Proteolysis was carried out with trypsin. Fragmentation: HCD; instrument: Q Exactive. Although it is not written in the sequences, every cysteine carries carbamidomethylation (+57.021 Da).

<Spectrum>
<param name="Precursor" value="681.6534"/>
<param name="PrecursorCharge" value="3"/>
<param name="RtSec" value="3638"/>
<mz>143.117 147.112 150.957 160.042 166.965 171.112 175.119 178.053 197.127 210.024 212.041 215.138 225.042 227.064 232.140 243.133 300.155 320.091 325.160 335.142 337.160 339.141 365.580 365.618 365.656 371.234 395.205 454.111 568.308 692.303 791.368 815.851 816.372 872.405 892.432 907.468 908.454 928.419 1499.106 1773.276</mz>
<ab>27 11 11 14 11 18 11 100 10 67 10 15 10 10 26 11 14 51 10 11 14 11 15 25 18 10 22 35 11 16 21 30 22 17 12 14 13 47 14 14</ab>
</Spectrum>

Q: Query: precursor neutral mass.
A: Mass (neutral) 2041.938 Da, computed as (m/z − 1.00728) × 3.

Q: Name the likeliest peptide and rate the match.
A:
1. AVELAGCDWIHVDVMDGR (99%)

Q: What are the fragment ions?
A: a2 = 143.117; b2 = 171.112; y1 = 175.119; y2 = 232.140; b3 = 300.155; y6 = 692.303; y7 = 791.368; y14^2+ = 815.851; b8 = 816.372; y15^2+ = 872.405; y8 = 928.419

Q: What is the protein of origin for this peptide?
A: Ribulose-5-phosphate-3-epimerase, chloroplastic (RPE, Q9SAU2), residues 78 to 95.

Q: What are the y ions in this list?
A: y1, y2, y6, y7, y8, y14 and y15.